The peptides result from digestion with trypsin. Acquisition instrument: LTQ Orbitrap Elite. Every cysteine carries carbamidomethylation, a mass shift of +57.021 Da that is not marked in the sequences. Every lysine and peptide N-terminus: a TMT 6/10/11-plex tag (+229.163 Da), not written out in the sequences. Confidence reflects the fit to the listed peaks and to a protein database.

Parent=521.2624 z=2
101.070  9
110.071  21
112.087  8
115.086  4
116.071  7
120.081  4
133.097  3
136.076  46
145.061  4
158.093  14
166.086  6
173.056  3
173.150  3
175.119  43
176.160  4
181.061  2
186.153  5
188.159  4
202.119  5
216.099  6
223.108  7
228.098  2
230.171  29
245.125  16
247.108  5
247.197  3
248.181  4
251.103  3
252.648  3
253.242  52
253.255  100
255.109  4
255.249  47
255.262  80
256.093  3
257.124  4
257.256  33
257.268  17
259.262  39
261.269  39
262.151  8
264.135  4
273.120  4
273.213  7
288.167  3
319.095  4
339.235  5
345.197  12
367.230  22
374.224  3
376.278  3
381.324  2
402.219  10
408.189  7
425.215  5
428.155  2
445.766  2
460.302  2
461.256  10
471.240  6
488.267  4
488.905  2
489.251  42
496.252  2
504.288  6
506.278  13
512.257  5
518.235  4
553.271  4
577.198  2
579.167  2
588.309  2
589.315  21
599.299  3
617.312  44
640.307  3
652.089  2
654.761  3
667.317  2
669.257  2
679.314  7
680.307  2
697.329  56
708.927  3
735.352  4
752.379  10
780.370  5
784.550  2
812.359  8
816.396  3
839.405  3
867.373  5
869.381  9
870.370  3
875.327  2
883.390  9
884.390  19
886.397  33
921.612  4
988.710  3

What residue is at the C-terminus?
Arginine [R].

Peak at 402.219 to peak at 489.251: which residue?
Between the peaks lies a gap of 87.032, matching serine (S), for which the residue mass is 87.032.

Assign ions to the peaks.
101.070  immonium Q
112.087  immonium R-NH3
136.076  immonium Y
158.093  y1-NH3
175.119  y1
230.171  intact tag
245.125  y2-NH3
255.109  int(GSQ-H2O)
262.151  y2
273.120  int(GSQ)
345.197  b1
374.224  a2
402.219  b2
408.189  y3-NH3
425.215  y3
461.256  a3
471.240  b3-H2O
489.251  b3
512.257  precursor-H2O++
553.271  y4
589.315  a4
599.299  b4-H2O
617.312  b4
640.307  y5
679.314  y6-H2O
680.307  y6-NH3
697.329  y6
752.379  a5
780.370  b5

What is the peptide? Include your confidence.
{"DGSQYSR": 0.99}

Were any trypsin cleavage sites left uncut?
There are none.

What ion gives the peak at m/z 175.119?
m/z 175.119 is due to y1, that is, the last residue (R), charge 1+.

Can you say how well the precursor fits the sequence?
Calculated m/z 521.2618 implies an error of +1.2 ppm.